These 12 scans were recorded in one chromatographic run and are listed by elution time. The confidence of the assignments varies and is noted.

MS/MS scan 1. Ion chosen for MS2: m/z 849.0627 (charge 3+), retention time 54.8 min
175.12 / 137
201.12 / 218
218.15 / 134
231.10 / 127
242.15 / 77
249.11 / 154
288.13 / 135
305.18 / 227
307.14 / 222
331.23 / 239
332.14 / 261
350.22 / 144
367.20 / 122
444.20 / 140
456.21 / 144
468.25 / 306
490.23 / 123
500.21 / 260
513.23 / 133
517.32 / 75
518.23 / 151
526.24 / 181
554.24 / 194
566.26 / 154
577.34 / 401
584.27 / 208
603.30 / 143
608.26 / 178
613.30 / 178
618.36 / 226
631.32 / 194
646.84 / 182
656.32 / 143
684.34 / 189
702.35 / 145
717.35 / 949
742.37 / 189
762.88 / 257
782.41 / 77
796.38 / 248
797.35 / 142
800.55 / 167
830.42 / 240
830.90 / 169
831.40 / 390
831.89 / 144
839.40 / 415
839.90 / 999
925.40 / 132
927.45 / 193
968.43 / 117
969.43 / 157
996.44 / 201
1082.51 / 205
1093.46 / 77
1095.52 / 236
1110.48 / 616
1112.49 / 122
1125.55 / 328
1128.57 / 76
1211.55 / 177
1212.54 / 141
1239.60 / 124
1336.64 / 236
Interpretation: DLSEGHSAQANPPSGPAGAGNALHC(cam)K with an M+2 precursor
Assignment confidence: 0.90
Close rivals: none found
Mods: carbamidomethylation on C25
Backbone bonds with an ion: 11 of 25
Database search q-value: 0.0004
What each peak is:
201.12  a2
307.14  y2
444.20  y3
717.35  y15(2+)
742.37  y6
797.35  b8
925.40  b9
927.45  y9
996.44  b10
1093.46  b11-NH3
1095.52  y11
1110.48  b11
1239.60  y13
1336.64  y14

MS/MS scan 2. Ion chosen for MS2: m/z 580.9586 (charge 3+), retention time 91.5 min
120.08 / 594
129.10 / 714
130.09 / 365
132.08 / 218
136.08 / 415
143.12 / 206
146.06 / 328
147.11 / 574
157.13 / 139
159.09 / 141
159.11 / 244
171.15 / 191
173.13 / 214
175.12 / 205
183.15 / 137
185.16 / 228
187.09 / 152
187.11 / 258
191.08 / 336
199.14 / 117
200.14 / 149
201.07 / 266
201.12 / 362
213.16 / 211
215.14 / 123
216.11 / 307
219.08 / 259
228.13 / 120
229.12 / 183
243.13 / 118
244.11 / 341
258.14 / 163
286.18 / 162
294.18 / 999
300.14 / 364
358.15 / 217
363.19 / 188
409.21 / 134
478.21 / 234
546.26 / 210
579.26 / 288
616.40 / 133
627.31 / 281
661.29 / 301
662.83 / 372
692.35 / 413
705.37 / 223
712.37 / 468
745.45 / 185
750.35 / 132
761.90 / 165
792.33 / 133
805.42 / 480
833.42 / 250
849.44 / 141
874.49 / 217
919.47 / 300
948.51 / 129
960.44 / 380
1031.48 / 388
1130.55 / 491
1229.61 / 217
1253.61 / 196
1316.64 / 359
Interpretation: MSVVAPVREEYADFK
Assignment confidence: 0.99
Close rivals: none found
Mods: none
Precursor error: -0.7 ppm
Backbone bonds with an ion: 8 of 14
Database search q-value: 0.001
Organism: Mus musculus
What each peak is:
120.08  imm. F
129.10  y1-H2O
130.09  y1-NH3
136.08  imm. Y
147.11  y1
191.08  a2
201.07  b2-H2O
219.08  b2
286.18  internal SVV
294.18  y2
300.14  b3-H2O
409.21  y3
627.31  y10(2+)
662.83  y11(2+)
712.37  y12(2+)
761.90  y13(2+)
805.42  y14(2+)
1253.61  y10

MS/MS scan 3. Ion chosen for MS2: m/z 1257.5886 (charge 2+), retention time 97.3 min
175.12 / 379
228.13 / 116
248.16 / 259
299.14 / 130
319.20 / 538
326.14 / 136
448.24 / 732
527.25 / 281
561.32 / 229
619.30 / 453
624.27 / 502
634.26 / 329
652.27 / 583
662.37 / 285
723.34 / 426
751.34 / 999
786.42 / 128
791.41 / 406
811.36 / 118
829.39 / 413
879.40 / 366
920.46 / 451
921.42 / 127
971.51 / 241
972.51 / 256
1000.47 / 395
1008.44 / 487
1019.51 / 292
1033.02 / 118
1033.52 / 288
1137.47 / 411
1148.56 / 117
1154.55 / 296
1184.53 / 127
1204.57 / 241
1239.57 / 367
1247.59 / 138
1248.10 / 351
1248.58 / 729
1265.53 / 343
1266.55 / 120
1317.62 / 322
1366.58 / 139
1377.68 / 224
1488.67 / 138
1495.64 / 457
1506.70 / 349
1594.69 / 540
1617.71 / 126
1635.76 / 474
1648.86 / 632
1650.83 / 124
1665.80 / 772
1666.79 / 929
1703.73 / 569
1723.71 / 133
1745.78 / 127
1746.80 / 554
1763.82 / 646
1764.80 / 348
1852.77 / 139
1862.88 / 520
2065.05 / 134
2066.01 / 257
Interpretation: YYTSHVQEEQTEVEETIEATK
Assignment confidence: 0.90
Close rivals: none found
Mods: none
Precursor error: +7.2 ppm
Backbone bonds with an ion: 17 of 20
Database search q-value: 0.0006
Organism: Mus musculus
What each peak is:
228.13  internal VQ
248.16  y2
299.14  a2
319.20  y3
326.14  internal TSH
448.24  y4
561.32  y5
624.27  b10-H2O(2+)
634.26  b5-H2O
652.27  b5
662.37  y6
723.34  a6
751.34  b6
791.41  y7
879.40  b7
920.46  y8
1000.47  y17(2+)
1008.44  b8
1019.51  y9
1137.47  b9
1148.56  y10
1184.53  b20(2+)
1248.58  p-H2O(2+)
1265.53  b10
1366.58  b11
1377.68  y12
1488.67  y13-H2O
1495.64  b12
1506.70  y13
1594.69  b13
1617.71  y14-H2O
1635.76  y14
1723.71  b14
1745.78  y15-H2O
1746.80  y15-NH3
1763.82  y15
1852.77  b15
1862.88  y16

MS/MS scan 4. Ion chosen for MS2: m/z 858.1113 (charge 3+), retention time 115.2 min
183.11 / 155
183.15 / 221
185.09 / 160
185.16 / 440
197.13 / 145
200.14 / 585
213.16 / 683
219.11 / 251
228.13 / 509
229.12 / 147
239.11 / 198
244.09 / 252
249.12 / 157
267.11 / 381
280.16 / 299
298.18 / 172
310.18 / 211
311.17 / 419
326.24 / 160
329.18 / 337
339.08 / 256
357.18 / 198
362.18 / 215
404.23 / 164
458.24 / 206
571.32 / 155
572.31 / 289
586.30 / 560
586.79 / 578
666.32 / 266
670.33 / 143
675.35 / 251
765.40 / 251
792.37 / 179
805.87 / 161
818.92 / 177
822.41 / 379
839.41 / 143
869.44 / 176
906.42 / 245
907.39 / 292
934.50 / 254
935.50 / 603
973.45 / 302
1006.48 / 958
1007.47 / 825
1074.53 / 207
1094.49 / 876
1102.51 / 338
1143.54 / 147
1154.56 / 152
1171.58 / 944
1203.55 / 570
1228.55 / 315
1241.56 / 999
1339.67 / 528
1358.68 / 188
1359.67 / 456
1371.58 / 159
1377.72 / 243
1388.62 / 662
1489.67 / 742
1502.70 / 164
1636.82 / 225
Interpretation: HELTNAVGLPSIPVHPIGYDDAQK with an M+1 precursor
Assignment confidence: 0.90
Close rivals: none found
Mods: none
Backbone bonds with an ion: 8 of 23
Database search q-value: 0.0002
Organism: Mus musculus
What each peak is:
228.13  internal AVG
239.11  a2
267.11  b2
280.16  internal LPS-H2O
298.18  internal LPS
329.18  y3-NH3
362.18  b3-H2O
666.32  b6
670.33  y12(2+)
765.40  b7
818.92  y15(2+)
822.41  b8
935.50  b9
1006.48  y9
1143.54  y10
1339.67  y12
1636.82  y15

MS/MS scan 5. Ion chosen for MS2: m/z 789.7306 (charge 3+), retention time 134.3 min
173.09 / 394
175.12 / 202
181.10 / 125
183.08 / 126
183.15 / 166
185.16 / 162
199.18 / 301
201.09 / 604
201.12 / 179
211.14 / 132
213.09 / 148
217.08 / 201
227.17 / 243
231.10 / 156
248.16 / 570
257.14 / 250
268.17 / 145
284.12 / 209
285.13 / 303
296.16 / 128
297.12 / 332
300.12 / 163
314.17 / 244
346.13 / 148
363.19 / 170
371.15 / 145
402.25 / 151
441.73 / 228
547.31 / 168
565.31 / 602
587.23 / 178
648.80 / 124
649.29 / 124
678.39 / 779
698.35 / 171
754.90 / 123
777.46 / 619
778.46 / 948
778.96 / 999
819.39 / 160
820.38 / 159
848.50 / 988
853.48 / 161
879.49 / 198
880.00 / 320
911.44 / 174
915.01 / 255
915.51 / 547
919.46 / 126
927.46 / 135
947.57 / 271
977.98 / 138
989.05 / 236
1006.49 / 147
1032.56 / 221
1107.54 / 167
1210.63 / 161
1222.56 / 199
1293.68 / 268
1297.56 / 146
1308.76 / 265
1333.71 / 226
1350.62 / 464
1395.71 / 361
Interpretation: EAIVTSEELGQDLEHVEVLQ(deam)K
Assignment confidence: 0.85
Close rivals: none found
Mods: deamidation on Q20
Precursor error: -6.5 ppm
Backbone bonds with an ion: 8 of 20
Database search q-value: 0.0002
Organism: Mus musculus
What each peak is:
173.09  a2
183.08  b2-H2O
201.09  b2
296.16  b3-H2O
314.17  b3
698.35  y12(2+)
754.90  y13(2+)
853.48  y7
927.46  y16(2+)
977.98  y17(2+)
1210.63  y10
1395.71  y12

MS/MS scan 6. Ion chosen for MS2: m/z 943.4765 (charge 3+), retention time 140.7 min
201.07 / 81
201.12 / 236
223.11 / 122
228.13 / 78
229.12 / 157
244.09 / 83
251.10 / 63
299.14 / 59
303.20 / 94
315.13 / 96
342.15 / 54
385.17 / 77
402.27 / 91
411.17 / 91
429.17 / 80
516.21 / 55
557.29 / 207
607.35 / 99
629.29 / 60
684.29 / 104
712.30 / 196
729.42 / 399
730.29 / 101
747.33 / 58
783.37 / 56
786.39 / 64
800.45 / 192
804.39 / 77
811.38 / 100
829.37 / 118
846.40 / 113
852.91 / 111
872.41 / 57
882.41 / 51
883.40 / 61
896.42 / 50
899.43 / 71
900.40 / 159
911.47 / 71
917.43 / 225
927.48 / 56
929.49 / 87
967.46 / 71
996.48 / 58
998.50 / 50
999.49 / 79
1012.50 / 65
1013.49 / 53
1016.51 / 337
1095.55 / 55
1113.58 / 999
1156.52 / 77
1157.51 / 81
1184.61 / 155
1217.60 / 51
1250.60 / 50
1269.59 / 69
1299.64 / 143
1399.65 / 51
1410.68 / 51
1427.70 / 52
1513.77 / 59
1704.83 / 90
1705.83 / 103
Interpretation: no confident match

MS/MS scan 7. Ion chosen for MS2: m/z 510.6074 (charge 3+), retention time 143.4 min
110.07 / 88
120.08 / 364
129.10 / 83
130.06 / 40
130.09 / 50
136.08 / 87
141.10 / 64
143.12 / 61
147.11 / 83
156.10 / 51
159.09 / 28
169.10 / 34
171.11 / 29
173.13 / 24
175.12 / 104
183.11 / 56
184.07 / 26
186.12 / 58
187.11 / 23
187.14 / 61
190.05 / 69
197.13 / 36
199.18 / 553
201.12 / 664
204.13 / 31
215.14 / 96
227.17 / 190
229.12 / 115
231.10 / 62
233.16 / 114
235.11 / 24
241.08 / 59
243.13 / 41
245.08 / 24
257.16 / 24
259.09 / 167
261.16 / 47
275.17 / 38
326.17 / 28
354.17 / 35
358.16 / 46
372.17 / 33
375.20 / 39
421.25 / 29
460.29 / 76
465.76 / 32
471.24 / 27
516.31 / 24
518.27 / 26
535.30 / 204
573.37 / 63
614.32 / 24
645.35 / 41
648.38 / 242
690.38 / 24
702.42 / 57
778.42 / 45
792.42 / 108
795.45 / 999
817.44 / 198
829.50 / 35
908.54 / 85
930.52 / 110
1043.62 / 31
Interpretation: DIEEIIDELK(cam)AGK
Assignment confidence: 0.90
Close rivals: none found
Mods: carbamidomethylation on K10
Precursor error: +1.3 ppm
Backbone bonds with an ion: 10 of 12
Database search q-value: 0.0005
Organism: Mus musculus
What each peak is:
129.10  y1-H2O
130.09  y1-NH3
147.11  y1
186.12  y2-H2O
187.11  y2-NH3
201.12  a2
204.13  y2
229.12  b2
257.16  y3-H2O
275.17  y3
354.17  internal IEE-H2O
358.16  b3
372.17  internal IEE
460.29  y4
465.76  y8(2+)
471.24  internal EIID
573.37  y5
702.42  y6
817.44  y7
930.52  y8

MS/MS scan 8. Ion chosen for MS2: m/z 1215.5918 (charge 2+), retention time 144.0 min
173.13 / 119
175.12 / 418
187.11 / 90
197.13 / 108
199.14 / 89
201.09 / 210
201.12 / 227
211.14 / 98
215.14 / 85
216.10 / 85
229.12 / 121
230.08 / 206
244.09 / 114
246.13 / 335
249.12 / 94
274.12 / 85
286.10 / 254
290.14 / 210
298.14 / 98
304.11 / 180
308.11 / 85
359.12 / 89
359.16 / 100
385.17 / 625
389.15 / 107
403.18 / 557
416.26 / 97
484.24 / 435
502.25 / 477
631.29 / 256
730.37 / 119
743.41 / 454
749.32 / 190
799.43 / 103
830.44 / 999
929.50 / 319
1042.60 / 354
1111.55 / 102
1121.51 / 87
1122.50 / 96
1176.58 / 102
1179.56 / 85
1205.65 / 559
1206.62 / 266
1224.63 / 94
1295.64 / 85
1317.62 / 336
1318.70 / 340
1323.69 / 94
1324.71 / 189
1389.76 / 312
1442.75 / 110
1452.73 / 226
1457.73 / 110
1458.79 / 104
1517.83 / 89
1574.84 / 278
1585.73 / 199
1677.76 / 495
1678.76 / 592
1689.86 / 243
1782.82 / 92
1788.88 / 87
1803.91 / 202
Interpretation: TFC(cam)FANN(deam)GQALYLVSPTEIQR
Assignment confidence: 0.85
Close rivals: none found
Mods: carbamidomethylation on C3 and deamidation on N7
Precursor error: +0.2 ppm
Backbone bonds with an ion: 13 of 20
Organism: Mus musculus
What each peak is:
175.12  y1
249.12  b2
416.26  y3
743.41  y6
830.44  y7
929.50  y8
1042.60  y9
1205.65  y10
1389.76  y12
1517.83  y13
1574.84  y14
1689.86  y15
1803.91  y16

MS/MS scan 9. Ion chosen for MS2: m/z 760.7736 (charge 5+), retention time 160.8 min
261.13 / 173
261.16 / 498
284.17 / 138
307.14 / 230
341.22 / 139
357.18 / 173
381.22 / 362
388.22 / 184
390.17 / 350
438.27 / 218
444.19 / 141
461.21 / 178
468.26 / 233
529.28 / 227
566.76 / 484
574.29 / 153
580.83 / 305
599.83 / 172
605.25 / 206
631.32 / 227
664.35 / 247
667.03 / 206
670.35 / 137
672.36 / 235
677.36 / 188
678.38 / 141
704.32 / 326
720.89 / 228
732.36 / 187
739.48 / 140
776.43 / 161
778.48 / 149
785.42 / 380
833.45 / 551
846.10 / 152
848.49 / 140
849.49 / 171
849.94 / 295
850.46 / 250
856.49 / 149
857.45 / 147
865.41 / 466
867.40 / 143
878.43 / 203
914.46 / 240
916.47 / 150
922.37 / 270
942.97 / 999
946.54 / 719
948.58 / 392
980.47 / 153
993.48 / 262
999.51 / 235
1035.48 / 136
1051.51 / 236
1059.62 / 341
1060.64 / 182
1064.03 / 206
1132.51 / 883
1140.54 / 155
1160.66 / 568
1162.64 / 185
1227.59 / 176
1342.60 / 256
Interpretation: TLTEINIAFLPYESQVYSLDSADSFQSFYSPHK with an M+2 precursor
Assignment confidence: 0.90
Close rivals: none found
Mods: none
Backbone bonds with an ion: 11 of 32
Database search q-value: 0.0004
Organism: Mus musculus
What each peak is:
284.17  y2
381.22  y3
468.26  y4
631.32  y5
672.36  b6
856.49  b8
865.41  y7
993.48  y8
1140.54  y9
1227.59  y10
1342.60  y11

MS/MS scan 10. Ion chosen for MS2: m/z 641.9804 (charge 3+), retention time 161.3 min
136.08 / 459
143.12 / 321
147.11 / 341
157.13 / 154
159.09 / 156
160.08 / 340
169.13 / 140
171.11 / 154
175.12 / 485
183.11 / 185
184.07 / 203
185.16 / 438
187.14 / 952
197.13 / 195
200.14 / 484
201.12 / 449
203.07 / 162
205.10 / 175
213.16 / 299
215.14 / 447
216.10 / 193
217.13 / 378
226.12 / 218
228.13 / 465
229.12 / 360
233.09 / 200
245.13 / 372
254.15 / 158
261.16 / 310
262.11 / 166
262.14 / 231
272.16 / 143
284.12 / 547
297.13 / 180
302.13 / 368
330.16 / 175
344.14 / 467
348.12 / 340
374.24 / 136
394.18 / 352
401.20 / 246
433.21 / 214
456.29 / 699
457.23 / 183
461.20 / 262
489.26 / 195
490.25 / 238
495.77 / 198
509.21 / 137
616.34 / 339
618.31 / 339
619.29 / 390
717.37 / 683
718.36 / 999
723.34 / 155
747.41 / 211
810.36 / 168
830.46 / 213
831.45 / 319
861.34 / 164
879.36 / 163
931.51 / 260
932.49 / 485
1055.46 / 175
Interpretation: MTDIMTEGITIVEDIN(deam)K
Assignment confidence: 0.45
Close rivals: MTDIMTEGITIVEDINK with an M+1 precursor (prob. 0.05)
The 1 Da shift has two readings: isotope or deamidation.
What each peak is (top candidate):
147.11  y1
205.10  a2
233.09  b2
254.15  internal GIT-H2O
262.14  y2
272.16  internal GIT
330.16  internal TDI
344.14  internal VED
348.12  b3
401.20  internal TEGI
433.21  a4
457.23  internal IVED
461.20  b4
490.25  y4
619.29  y5
718.36  y6
831.45  y7
861.34  b8-H2O
879.36  b8
932.49  y8

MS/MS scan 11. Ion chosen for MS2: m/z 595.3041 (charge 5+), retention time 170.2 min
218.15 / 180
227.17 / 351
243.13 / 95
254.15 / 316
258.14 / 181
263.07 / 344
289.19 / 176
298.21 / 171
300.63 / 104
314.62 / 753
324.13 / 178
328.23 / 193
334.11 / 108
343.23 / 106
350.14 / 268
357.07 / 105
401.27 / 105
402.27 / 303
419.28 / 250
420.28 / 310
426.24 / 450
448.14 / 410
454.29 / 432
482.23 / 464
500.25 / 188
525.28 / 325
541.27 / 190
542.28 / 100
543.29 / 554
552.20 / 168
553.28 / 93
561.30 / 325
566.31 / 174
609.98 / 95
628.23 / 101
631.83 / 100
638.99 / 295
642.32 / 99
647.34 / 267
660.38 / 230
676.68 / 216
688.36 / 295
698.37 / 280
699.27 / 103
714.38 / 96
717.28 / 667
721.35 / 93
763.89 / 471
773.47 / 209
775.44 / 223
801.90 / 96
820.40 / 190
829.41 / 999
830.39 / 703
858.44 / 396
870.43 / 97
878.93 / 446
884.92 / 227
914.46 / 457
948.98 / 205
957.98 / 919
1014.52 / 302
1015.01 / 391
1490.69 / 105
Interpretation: DM(ox)ANPTALLLSAVMMLRHMGLFDHAAK with an M+2 precursor
Assignment confidence: 0.99
Close rivals: none found
Mods: oxidation on M2
Backbone bonds with an ion: 17 of 26
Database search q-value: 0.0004
Organism: Mus musculus
What each peak is:
218.15  y2
227.17  internal LL
258.14  internal SAV
263.07  b2
289.19  y3
298.21  internal ALL
334.11  b3
426.24  y4
448.14  b4
541.27  y5
553.28  y14(3+)
609.98  y16(3+)
628.23  b6-H2O
638.99  y17(3+)
676.68  y18(3+)
698.37  y12(2+)
699.27  b7-H2O
714.38  y19(3+)
717.28  b7
763.89  y13(2+)
820.40  y14-H2O(2+)
829.41  y14(2+)
858.44  y8
870.43  y15-NH3(2+)
878.93  y15(2+)
914.46  y16(2+)
948.98  y17-H2O(2+)
957.98  y17(2+)
1014.52  y18(2+)

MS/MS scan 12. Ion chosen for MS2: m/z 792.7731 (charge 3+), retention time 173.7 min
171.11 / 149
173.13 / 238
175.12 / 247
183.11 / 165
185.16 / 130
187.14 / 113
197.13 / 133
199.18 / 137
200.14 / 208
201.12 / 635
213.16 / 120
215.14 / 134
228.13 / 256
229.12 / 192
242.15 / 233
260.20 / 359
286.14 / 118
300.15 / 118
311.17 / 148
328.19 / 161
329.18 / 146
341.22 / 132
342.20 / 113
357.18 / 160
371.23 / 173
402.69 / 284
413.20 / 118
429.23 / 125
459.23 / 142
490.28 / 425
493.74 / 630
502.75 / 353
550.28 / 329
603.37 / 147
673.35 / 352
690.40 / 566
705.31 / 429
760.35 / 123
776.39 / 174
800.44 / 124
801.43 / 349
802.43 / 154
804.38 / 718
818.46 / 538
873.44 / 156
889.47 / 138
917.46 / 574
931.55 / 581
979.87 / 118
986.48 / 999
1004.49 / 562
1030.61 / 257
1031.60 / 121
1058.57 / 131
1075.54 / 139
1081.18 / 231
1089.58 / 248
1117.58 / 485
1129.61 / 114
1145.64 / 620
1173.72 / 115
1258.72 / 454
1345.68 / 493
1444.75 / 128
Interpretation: RPYGC(cam)AVLSILDVLQSLTELK with an M+1 precursor
Assignment confidence: 0.99
Close rivals: none found
Mods: carbamidomethylation on C5
Backbone bonds with an ion: 13 of 20
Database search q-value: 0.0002
Organism: Mus musculus
What each peak is:
171.11  internal AV
173.13  internal LS-CO
183.11  internal LS-H2O
185.16  internal VL-CO
187.14  internal LT-CO
197.13  internal LT-H2O
201.12  internal LS
213.16  internal VL
215.14  internal LT
229.12  internal LD
242.15  internal LQ
260.20  y2
311.17  internal LQS-H2O
328.19  internal LDV
329.18  internal LQS
341.22  internal VLQ
342.20  internal ILD
371.23  y3-H2O
402.69  b7(2+)
429.23  internal SILD
459.23  b8(2+)
490.28  y4
493.74  b9-H2O(2+)
502.75  b9(2+)
550.28  b10-H2O(2+)
603.37  y5
673.35  b12(2+)
690.40  y6
705.31  b6
776.39  a7
800.44  y7-H2O
801.43  y7-NH3
804.38  b7
818.46  y7
889.47  a8
917.46  b8
931.55  y8
986.48  b9-H2O
1004.49  b9
1030.61  y9
1058.57  b19(2+)
1089.58  a10
1117.58  b10
1145.64  y10
1258.72  y11
1345.68  b12
1444.75  b13

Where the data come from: Organism of origin: Mus musculus. Experimental condition: genotype: wild type. The digesting enzyme was trypsin. MS instrument: Q Exactive Plus | fragmentation: HCD.